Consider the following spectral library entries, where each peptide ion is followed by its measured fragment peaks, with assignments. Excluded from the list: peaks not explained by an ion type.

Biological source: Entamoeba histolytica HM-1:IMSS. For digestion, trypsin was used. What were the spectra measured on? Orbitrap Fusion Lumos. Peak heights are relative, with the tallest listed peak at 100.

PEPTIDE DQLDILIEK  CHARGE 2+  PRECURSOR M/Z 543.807
129.102, 41 [y1-H2O]
130.086, 21 [y1-NH3]
147.113, 29 [y1]
216.098, 13 [a2]
226.082, 19 [b2-H2O]
227.066, 35 [b2-NH3]
244.093, 100 [b2]
258.145, 21 [y2-H2O]
276.155, 24 [y2]
342.202, 35 [int LDI]
357.178, 6 [b3]
389.242, 21 [y3]
455.286, 23 [int LDIL]
472.204, 7 [b4]
502.324, 22 [y4]
615.408, 15 [y5]
730.434, 42 [y6]
843.518, 45 [y7]
954.550, 6 [y8-NH3]
Confidence in the match: 99%

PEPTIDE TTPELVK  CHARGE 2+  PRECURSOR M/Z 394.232
84.044, 9 [Imm-E-H2O]
84.081, 16 [Imm-K-NH3]
86.096, 100 [Imm-L/I]
102.055, 3 [Imm-E]
129.102, 22 [y1-H2O]
130.086, 72 [y1-NH3]
147.113, 25 [y1]
171.113, 3 [int TP-CO]
175.108, 71 [a2]
181.097, 2 [int TP-H2O]
185.092, 2 [b2-H2O]
199.108, 5 [int TP]
203.103, 37 [b2]
215.139, 5 [int EL-CO]
227.102, 26 [int PE]
243.133, 2 [int EL]
246.181, 9 [y2]
293.184, 36 [y5(2+)]
334.703, 2 [y6-H2O(2+)]
340.186, 40 [int PEL]
359.265, 12 [y3]
439.255, 13 [int PELV]
470.297, 2 [y4-H2O]
488.309, 9 [y4]
567.350, 2 [y5-H2O]
585.360, 83 [y5]
686.405, 3 [y6]
Confidence in the match: 99%

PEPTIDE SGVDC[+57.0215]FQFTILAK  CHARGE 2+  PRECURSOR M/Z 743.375
200.139, 21 [y2-H2O]
201.123, 13 [y2-NH3]
216.135, 9 [a3]
218.150, 81 [y2]
226.119, 10 [b3-H2O]
244.129, 60 [b3]
272.125, 17 [int GVD]
328.225, 9 [int TIL]
331.234, 78 [y3]
341.146, 12 [b4-H2O]
344.197, 12 [int FTI-H2O]
359.155, 49 [b4]
362.207, 7 [int FTI]
375.135, 11 [int VDC[+57.0215]]
423.134, 12 [int DC[+57.0215]F]
436.165, 17 [int C[+57.0215]FQ]
444.318, 34 [y4]
475.291, 8 [int FTIL]
519.189, 11 [b5]
524.250, 7 [int FQFT]
545.366, 57 [y5]
551.194, 14 [int DC[+57.0215]FQ]
692.434, 79 [y6]
794.313, 7 [b7]
802.483, 10 [y7-H2O]
803.466, 32 [y7-NH3]
820.493, 69 [y7]
967.559, 99 [y8]
1024.419, 9 [b9-H2O]
1127.591, 51 [y9]
1225.597, 7 [y10-NH3]
1242.619, 100 [y10]
Confidence in the match: 99%

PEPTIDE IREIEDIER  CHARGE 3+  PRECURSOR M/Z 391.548
158.093, 14 [y1-NH3]
175.119, 100 [y1]
200.121, 8 [b3(2+)]
209.127, 7 [y3(2+)]
253.167, 23 [b2-NH3]
270.193, 16 [b2]
286.152, 17 [y2-H2O]
287.136, 11 [y2-NH3]
304.161, 66 [y2]
358.162, 7 [int IED]
371.240, 45 [a3]
382.208, 10 [b3-NH3]
399.235, 63 [b3]
417.246, 66 [y3]
484.324, 37 [a4]
512.319, 59 [b4]
521.269, 18 [y8-H2O(2+)]
528.280, 13 [int REIE]
530.274, 7 [y8(2+)]
532.272, 95 [y4]
613.365, 8 [a5]
641.361, 19 [b5]
643.304, 40 [y5-H2O]
661.311, 17 [y5]
756.387, 47 [b6]
Confidence in the match: 99%

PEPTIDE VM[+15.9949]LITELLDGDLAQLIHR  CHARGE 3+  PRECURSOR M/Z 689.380
175.119, 63 [y1]
199.181, 54 [int LI-CO]
227.176, 26 [int LI]
231.097, 32 [int TE]
247.111, 94 [b2]
312.178, 39 [y2]
360.197, 33 [b3]
425.260, 27 [y3]
457.266, 38 [int LITE]
666.405, 50 [y5]
737.441, 41 [y6]
850.528, 30 [y7]
853.968, 27 [y15(2+)]
1022.574, 58 [y9]
1137.603, 100 [y10]
1250.685, 53 [y11]
Confidence in the match: 99%